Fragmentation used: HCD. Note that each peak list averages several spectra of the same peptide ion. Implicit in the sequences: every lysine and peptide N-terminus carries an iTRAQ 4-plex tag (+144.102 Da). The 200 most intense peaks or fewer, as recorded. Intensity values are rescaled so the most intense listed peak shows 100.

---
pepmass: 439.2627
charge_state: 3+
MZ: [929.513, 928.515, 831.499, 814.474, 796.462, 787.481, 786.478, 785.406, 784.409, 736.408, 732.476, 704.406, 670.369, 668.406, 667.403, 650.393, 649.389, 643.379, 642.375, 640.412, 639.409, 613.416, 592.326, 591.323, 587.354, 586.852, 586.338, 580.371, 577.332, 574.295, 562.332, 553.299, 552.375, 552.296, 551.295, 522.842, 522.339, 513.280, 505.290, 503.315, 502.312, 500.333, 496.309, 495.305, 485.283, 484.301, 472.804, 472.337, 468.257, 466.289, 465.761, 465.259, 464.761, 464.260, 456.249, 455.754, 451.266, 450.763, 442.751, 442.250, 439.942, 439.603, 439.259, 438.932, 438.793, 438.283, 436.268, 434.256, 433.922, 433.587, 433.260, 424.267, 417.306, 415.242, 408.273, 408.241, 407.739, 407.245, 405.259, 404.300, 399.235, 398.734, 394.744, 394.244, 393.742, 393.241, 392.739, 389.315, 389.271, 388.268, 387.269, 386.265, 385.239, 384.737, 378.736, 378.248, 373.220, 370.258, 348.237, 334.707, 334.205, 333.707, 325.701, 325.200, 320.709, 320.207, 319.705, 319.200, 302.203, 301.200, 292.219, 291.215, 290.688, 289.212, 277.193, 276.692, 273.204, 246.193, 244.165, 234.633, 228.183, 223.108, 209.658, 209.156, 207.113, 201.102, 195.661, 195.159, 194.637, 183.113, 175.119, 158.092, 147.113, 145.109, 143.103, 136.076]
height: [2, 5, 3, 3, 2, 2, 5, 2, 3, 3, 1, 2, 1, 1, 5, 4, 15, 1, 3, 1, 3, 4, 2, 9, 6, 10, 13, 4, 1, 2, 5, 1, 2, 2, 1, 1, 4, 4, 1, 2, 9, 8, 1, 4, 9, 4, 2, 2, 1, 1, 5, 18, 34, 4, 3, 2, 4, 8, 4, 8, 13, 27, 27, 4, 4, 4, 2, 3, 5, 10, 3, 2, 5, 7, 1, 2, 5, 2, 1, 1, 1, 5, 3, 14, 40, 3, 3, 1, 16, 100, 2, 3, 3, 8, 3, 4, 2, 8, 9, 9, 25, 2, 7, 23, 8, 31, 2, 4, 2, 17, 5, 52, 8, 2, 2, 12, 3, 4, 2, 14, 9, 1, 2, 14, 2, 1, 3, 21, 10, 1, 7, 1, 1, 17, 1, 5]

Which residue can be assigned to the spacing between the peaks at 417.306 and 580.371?
Spacing 163.065 -> tyrosine (Y), residue mass 163.063.

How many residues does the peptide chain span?
It contains 7 residues.

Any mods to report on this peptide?
No.

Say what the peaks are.
291.22 -> y1 +K | 388.27 -> y2 +P | 194.64 -> y2++ | 502.31 -> y3 +N | 736.41 -> y5 +SF | 417.31 -> b1 +K | 209.16 -> b1++ | 580.37 -> b2 +Y | 290.69 -> b2++ | 667.40 -> b3 +S | 334.21 -> b3++ | 814.47 -> b4 +F | 407.74 -> b4++ | 928.52 -> b5 +N | 464.76 -> b5++ | 273.20 -> y1-H2O | 370.26 -> y2-H2O | 484.30 -> y3-H2O | 485.28 -> y3-NH3 | 796.46 -> b4-H2O | 398.73 -> b4-H2O++ | 455.75 -> b5-H2O++ | 456.25 -> b5-NH3++ | 389.32 -> a1 | 552.38 -> a2 | 639.41 -> a3 | 786.48 -> a4 | 433.26 -> prec-H2O+++ | 433.59 -> prec-NH3+++ | 439.26 -> prec+++ | 136.08 -> imm Y | 145.11 -> cleaved tag | 209.66 -> b1++ isotope | 292.22 -> y1 isotope | 334.71 -> b3++ isotope | 389.27 -> y2 isotope | 399.24 -> b4-H2O++ isotope | 408.24 -> b4++ isotope | 433.92 -> prec-NH3+++ isotope | 434.26 -> prec-NH3+++ 2nd isotope | 465.26 -> b5++ isotope | 465.76 -> b5++ 2nd isotope | 503.32 -> y3 isotope | 640.41 -> a3 isotope | 668.41 -> b3 isotope | 787.48 -> a4 isotope | 929.51 -> b5 isotope

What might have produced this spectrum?
KYSFNPK (confident)

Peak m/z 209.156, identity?
The ion at m/z 209.156 is b1++, corresponding to the first residue (K), charge 2+.

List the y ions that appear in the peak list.
y1, y2, y3 and y5.

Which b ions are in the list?
b1, b2, b3, b4 and b5.